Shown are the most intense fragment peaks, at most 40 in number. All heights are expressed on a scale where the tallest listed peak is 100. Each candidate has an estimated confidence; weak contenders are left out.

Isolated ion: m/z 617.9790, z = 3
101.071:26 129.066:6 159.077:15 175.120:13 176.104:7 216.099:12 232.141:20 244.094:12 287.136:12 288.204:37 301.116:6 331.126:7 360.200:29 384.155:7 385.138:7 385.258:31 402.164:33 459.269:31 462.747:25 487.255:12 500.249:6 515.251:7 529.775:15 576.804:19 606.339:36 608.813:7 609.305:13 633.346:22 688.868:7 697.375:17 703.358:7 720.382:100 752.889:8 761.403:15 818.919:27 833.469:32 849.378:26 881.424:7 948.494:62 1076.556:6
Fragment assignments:
Imm-Q	101.07
y1	175.12
b2	216.10
y2	288.20
b3	331.13
y7(2+)	462.75
y9(2+)	576.80
y10(2+)	633.35
y11-NH3(2+)	688.87
y11(2+)	697.38
y12-NH3(2+)	752.89
y12(2+)	761.40
y13(2+)	818.92
Candidate peptides: {"TNDQQILDMPHRDLR": 0.99}
Modified residues: none | Chemical formula: C76H126N26O26S | Theoretical neutral mass: 1850.9057 Da | Mass error: +5.1 ppm | Explained intensity: 30% | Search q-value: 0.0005 | Cleavage: one end was not made by the enzyme

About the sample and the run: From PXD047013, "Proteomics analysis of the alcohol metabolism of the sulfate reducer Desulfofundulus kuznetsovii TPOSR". Sample species: Desulfofundulus sp. TPOSR. The sample: strain: TPOSR (DSM 110707); genome: GCF_011393055.1; material: cells; treatment: methanol (20 mM) as electron donor; time: mid-exponential phase. Digestion enzyme: trypsin. These are HCD spectra acquired on Orbitrap Exploris 480.